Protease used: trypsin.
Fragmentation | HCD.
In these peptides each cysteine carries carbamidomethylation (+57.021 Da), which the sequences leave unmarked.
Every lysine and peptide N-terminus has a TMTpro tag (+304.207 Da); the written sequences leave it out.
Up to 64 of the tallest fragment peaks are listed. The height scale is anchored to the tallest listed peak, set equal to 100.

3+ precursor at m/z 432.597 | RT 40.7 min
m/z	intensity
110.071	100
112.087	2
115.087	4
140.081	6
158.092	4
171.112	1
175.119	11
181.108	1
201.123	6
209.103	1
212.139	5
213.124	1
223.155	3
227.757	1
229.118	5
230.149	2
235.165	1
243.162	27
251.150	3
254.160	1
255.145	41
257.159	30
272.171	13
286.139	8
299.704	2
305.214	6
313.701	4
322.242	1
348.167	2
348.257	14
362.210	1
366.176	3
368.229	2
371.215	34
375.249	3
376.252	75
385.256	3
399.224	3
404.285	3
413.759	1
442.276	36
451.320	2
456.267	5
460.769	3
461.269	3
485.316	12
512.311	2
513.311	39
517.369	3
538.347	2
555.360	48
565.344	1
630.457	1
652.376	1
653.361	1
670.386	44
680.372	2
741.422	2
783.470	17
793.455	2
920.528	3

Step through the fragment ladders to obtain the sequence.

From precursor m/z 432.597 and charge 3+, the neutral mass comes to 1294.769 Da.

y series read C-terminus first; origin at water plus a proton (19.018):
y1 175.119: +156.101 = R
y2 272.171: +97.052 = P
y3 385.256: +113.085 = L/I
y4 442.276: +57.020 = G
y5 555.360: +113.084 = L/I
y6 670.386: +115.026 = D
y7 783.470: +113.084 = L/I
y8 920.528: +137.058 = H
MH+ minus the last y ion: 375.25 = A with the terminal +304.21

The b series goes from the N-terminus, and its starting value is a proton (1.007):
b1 376.252: +375.245 = A with the terminal +304.21
b2 513.311: +137.059 = H
b4 741.422: +228.111 = tentatively D + L/I, or E + V, or M + P, order unknown

The sequence assigned to this spectrum is AHLDIGLPR, and its computed mass is 1294.768 Da. The masses do not tell L from I, so that choice is not read from the ladders.

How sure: confident, 99%
Fragment matches: 110.071 -> H immonium, 112.087 -> R-NH3 immonium, 158.092 -> y1-NH3, 171.112 -> internal IG, 175.119 -> y1, 201.123 -> internal LD-CO, 223.155 -> internal HL-CO, 229.118 -> internal LD, 251.150 -> internal HL, 254.160 -> y2-H2O, 255.145 -> y2-NH3, 257.159 -> b2 2+, 272.171 -> y2, 286.139 -> internal DIG, 305.214 -> intact tag, 313.701 -> b3 2+, 348.257 -> a1, 362.210 -> b4-H2O 2+, 366.176 -> internal HLD, 368.229 -> y3-NH3, 371.215 -> b4 2+, 376.252 -> b1, 385.256 -> y3, 399.224 -> internal LDIG, 442.276 -> y4, 456.267 -> b6 2+, 460.769 -> y8 2+, 461.269 -> y8 2+ 13C, 485.316 -> a2, 513.311 -> b2, 555.360 -> y5, 652.376 -> y6-H2O, 653.361 -> y6-NH3, 670.386 -> y6, 741.422 -> b4, 783.470 -> y7, 920.528 -> y8